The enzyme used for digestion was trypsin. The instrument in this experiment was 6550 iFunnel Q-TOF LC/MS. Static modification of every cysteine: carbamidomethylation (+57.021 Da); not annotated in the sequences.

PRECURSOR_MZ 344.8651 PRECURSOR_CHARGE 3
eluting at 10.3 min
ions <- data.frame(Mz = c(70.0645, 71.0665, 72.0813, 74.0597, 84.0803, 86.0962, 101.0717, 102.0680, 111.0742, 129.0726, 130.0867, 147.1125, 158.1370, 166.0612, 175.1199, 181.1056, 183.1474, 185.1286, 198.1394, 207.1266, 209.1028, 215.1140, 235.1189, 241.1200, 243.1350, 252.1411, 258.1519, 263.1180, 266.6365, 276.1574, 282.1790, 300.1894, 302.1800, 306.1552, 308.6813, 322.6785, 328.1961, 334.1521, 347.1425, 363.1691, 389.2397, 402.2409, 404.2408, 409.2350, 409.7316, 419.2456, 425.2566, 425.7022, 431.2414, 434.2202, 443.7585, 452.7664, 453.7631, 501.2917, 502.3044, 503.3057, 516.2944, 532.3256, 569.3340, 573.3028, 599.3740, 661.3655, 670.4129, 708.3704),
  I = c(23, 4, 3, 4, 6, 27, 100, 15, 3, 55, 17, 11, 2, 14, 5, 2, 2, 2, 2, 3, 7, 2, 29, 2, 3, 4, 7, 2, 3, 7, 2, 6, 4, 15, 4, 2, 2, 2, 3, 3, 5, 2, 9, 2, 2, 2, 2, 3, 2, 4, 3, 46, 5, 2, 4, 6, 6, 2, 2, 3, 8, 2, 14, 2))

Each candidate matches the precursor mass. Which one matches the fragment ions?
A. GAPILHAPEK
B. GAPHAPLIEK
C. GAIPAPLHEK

GAPHAPLIEK, labeled B. For the b and y ions, the match counts are 5 for A, 11 for B and 4 for C.

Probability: 99%
What each peak is: 147.1125 [y1] | 74.0597 [y1²⁺] | 276.1574 [y2] | 389.2397 [y3] | 599.3740 [y5] | 300.1894 [y5²⁺] | 670.4129 [y6] | 404.2408 [y7²⁺] | 452.7664 [y8²⁺] | 302.1800 [y8³⁺] | 434.2202 [b5] | 322.6785 [b7²⁺] | 130.0867 [y1-NH3] | 443.7585 [y8-H2O²⁺] | 101.0717 [a2] | 209.1028 [internal HA] | 235.1189 [internal PH] | 243.1350 [internal IE] | 282.1790 [internal APL] | 306.1552 [internal APH] | 516.2944 [internal PHAPL] | 70.0645 [imm(P)] | 84.0803 [imm(K-NH3)] | 86.0962 [imm(L/I)] | 71.0665 [imm(P) M+1]